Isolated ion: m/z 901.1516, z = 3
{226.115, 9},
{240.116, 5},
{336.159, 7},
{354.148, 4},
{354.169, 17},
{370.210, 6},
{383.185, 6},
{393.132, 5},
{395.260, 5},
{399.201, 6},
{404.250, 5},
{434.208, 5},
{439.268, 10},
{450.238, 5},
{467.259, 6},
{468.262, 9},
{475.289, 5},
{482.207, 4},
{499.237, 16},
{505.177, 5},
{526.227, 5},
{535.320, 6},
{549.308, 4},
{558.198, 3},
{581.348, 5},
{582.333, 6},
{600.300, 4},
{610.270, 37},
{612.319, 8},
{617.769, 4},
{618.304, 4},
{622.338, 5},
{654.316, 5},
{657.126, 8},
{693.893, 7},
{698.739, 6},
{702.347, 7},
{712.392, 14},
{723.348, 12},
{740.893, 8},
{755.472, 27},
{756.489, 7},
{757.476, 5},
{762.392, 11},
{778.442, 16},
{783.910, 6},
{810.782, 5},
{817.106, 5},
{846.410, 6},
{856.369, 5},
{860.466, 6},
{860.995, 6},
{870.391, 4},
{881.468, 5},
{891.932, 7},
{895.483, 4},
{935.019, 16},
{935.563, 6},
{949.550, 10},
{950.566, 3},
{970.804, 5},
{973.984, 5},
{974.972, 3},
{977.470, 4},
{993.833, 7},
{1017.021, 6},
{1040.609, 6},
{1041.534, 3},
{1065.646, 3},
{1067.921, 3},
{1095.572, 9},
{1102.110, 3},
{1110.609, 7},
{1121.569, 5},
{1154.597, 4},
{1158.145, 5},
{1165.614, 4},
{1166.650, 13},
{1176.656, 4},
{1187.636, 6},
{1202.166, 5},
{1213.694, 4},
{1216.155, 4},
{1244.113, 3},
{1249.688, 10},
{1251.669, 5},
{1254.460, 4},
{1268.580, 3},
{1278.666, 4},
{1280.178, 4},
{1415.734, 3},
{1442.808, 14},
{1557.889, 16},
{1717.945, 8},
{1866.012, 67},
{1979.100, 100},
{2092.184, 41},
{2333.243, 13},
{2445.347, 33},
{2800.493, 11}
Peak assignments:
354.148  b3
370.210  QQI internal
475.289  y9^2+
482.207  b4
610.270  b5
723.348  b6
755.472  y7
778.442  y15^2+
895.483  parent-NH3^3+
949.550  y9
973.984  b17^2+
1102.110  y20-NH3^2+
1110.609  y20^2+
1442.808  y14
1866.012  y17
1979.100  y18
2092.184  y19
2445.347  y22
Match: C[+39.9949]LPQQIIFYIGHGELGHPAILVSR
Probability correct: 40%
Other contenders: n/a
Measured neutral mass: 2700.433 Da

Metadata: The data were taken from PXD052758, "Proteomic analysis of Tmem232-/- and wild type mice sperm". This sample is of Mus musculus origin. Conditions of this sample: material: sperm from caudal epididymis; time: 8 weeks old; multiplexed genotypes: Tmem232 knockout and wild type. The peptides come from proteins digested with trypsin. Which instrument? timsTOF Pro. These are deconvoluted peaks, so an ion of higher charge, the precursor included, can appear at its 1+ m/z.